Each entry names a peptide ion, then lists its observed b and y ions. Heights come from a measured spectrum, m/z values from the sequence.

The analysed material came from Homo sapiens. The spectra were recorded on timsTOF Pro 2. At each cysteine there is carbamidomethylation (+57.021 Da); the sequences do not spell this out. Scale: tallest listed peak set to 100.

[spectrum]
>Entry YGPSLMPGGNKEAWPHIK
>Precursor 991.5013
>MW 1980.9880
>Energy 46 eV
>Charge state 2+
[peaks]
494.309=56 "y4"
518.261=55 "b5"
649.301=77 "b6"
1333.701=84 "y12"
1464.742=100 "y13"
1488.694=27 "b14"

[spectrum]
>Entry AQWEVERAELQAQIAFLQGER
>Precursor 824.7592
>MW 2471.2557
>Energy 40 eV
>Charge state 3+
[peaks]
361.183=51 "y3"
386.182=32 "b3"
467.261=34 "y8^2+"
489.242=64 "y4"
515.225=45 "b4"
550.262=63 "b9^2+"
566.809=41 "y10^2+"
602.326=73 "y5"
614.293=34 "b5"
630.838=72 "y11^2+"
670.833=41 "b11^2+"
706.352=59 "b12^2+"
749.394=65 "y6"
770.381=7 "b13^2+"
820.431=67 "y7"
826.923=100 "b14^2+"
862.442=30 "b15^2+"
899.437=30 "b7"
929.992=63 "y16^2+"
933.515=95 "y8"
935.976=28 "b16^2+"
970.474=7 "b8"
979.526=50 "y17^2+"
1044.048=35 "y18^2+"
1061.574=41 "y9"
1099.517=13 "b9"
1132.611=58 "y10"
1137.087=73 "y19^2+"
1149.579=41 "b20^2+"
1212.601=59 "b10"
1260.670=51 "y11"
1340.659=24 "b11"
1373.754=24 "y12"
1411.696=14 "b12"

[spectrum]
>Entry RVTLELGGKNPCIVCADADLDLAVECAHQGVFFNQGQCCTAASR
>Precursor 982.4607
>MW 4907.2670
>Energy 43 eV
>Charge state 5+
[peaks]
505.273=45 "y5"
599.351=65 "b5"
626.761=67 "y11^2+"
663.353=80 "b12^2+"
665.304=42 "y6"
719.895=73 "b13^2+"
769.430=57 "b14^2+"
825.334=76 "y7"
953.393=54 "y8"
954.573=40 "b9"
1010.414=73 "y9"
1035.509=24 "b19^2+"
1092.051=100 "b20^2+"
1138.473=26 "y10"
1241.625=48 "b23^2+"
1306.084=47 "y23^2+"

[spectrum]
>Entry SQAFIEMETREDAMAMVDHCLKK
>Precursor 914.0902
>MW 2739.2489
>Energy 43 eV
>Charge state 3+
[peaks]
216.098=48 "b2"
287.135=54 "b3"
434.203=62 "b4"
515.762=62 "y8^2+"
547.287=58 "b5"
652.320=54 "y11^2+"
676.330=62 "b6"
685.381=57 "y5"
719.319=62 "b12^2+"
754.838=49 "b13^2+"
774.354=59 "y13^2+"
800.408=48 "y6"
807.371=97 "b7"
820.358=69 "b14^2+"
899.477=62 "y7"
902.929=49 "y15^2+"
967.450=55 "y16^2+"
1032.970=71 "y17^2+"
1096.974=49 "b19^2+"
1097.492=71 "y18^2+"
1101.554=38 "y9"
1154.034=38 "y19^2+"
1227.568=77 "y20^2+"
1232.595=18 "y10"
1233.531=100 "b21^2+"
1263.086=59 "y21^2+"
1297.579=52 "b22^2+"
1303.632=63 "y11"
1437.631=27 "b12"